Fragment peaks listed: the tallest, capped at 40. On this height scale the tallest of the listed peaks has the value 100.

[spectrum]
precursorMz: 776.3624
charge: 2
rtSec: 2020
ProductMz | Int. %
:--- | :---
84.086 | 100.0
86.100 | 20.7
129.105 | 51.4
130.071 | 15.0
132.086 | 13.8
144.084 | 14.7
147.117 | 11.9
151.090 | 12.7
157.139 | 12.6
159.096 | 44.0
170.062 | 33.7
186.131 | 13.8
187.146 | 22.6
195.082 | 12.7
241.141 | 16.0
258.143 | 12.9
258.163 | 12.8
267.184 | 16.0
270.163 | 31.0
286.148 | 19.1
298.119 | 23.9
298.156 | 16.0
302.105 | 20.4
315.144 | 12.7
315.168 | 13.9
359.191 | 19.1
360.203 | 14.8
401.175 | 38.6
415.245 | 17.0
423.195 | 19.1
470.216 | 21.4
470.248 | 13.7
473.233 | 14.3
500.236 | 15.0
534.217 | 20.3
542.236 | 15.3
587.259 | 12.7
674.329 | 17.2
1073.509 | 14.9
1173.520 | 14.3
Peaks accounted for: -
Putative peptide: unidentified
Measured neutral mass: 1550.710 Da

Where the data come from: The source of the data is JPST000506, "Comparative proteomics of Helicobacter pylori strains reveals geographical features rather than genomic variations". Digest: trypsin.